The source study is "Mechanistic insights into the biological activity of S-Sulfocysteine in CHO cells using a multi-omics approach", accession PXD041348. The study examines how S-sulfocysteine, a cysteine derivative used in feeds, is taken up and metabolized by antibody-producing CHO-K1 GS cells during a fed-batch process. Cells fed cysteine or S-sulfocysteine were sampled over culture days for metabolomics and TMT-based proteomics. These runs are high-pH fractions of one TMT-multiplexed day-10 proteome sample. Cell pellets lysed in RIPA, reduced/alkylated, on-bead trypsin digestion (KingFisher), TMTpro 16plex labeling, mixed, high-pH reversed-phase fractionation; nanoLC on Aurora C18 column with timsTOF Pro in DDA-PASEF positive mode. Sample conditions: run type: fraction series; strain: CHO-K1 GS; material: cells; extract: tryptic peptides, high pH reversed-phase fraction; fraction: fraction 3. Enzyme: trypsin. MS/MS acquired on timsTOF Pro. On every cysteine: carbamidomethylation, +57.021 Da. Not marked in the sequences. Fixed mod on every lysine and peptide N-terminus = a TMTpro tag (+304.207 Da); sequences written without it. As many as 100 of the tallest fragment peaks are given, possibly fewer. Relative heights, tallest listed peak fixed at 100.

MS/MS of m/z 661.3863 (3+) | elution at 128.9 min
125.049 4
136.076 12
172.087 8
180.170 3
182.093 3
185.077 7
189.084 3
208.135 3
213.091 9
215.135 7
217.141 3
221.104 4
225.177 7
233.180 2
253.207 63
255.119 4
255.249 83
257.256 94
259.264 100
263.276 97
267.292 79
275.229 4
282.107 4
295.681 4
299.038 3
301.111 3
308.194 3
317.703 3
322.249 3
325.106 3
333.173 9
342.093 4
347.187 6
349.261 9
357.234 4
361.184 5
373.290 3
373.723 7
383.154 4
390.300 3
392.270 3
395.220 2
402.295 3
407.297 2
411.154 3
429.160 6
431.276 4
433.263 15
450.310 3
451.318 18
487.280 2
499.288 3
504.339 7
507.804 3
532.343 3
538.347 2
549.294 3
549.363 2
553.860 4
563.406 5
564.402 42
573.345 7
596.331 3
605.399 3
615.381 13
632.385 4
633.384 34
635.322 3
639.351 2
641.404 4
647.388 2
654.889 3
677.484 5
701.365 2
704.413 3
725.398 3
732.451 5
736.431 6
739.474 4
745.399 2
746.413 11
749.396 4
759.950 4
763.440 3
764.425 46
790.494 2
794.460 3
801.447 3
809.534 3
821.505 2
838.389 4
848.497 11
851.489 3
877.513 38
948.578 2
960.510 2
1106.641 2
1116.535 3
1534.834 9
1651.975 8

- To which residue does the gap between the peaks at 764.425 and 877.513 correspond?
  Here the gap is 113.088, a match for leucine or isoleucine (L/I) with its residue mass of 113.084.

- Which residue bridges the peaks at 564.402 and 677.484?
  gap=113.082; residue=leucine or isoleucine (L/I); residue mass=113.084

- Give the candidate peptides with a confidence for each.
  QVTMLPDSEILK
How sure: 0.99

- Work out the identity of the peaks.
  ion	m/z
int. PDSE	429.160
y1	451.318
a2	504.339
b2	532.343
y2	564.402
a3	605.399
b3-H2O	615.381
b3	633.384
y3	677.484
a4	736.431
b4-H2O	746.413
b4	764.425
b5	877.513